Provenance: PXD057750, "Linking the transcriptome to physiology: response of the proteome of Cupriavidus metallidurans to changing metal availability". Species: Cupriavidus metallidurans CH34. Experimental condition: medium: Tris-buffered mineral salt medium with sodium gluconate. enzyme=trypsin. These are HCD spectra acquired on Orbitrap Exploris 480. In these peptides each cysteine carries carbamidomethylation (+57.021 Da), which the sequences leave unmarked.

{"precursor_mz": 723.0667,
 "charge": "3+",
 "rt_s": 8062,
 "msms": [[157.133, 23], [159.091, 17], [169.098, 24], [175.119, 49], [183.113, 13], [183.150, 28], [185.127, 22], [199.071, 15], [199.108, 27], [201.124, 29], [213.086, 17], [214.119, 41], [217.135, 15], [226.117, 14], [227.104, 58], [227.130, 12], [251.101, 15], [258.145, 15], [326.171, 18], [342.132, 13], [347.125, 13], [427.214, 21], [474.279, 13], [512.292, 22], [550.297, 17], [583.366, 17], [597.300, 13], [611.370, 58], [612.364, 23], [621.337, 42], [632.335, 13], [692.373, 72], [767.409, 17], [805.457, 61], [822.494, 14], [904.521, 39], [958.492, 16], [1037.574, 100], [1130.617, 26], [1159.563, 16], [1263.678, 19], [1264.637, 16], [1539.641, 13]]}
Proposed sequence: RLQNVPLTDPEVLAAFVER
Assignment confidence: 99%
Modifications: none
Chemical formula: C97H159N27O29
Mass error: -0.7 ppm
Share of listed intensity explained: 67%
Backbone bonds with an ion: 9 of 18
Protein's organism: Cupriavidus metallidurans
Observed mass: 2166.178 Da
Order not shown by the fragments: R1-N4, P6-D9, P10-E11, F16-E18
Peaks accounted for: 175.119 [y1]; 550.297 [y4]; 621.337 [y5]; 692.373 [y6]; 805.457 [y7]; 904.521 [y8]; 1130.617 [y10]; 512.292 [b4]; 611.370 [b5]; 1037.574 [b9]; 1263.678 [b11]; 632.335 [b11^2]; 583.366 [a5]; 157.133 [internal LA-28]; 185.127 [internal LA]; 199.108 [internal PE-28]; 213.086 [internal DP]; 214.119 [internal NV]; 227.104 [internal PE]; 326.171 [internal PEV]; 342.132 [internal DPE]